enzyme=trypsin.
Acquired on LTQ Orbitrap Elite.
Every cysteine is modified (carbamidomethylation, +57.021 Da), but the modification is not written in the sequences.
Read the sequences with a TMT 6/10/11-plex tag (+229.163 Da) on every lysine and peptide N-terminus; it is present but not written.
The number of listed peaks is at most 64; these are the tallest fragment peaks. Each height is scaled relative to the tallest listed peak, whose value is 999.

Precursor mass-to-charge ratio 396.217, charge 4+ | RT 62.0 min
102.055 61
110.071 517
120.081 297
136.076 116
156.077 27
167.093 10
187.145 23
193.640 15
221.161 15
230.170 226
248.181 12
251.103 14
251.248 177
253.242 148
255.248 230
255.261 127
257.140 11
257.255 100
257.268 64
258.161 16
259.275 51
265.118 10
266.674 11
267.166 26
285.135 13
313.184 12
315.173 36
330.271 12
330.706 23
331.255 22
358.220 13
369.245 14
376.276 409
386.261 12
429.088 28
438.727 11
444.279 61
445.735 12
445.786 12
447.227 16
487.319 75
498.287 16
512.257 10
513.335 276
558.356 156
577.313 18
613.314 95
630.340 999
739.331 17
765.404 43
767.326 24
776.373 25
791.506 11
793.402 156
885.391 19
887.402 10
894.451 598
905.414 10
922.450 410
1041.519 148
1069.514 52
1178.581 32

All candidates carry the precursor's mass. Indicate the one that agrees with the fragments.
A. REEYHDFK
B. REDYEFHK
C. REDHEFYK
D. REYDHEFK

B
b and y ions matched in the spectrum: 3 for A, 9 for B, 4 for C and 4 for D.

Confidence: very high
Fragment annotation: b3 = 630.340 | a5 = 894.451 | imm. H = 110.071 | b5 = 922.450 | y1 = 376.276 | imm. F = 120.081 | y2 = 513.335 | tag ion = 230.170 | b4 = 793.402 | a6 = 1041.519 | imm. Y = 136.076 | b3-17 = 613.314 | a2 = 487.319 | imm. E = 102.055 | b6 = 1069.514 | b4-17 = 776.373 | y3^2 = 330.706 | b2^2 = 258.161 | b2-17 = 498.287 | b1^2 = 193.640 | FH internal = 285.135 | FH-28 internal = 257.140 | b5-17 = 905.414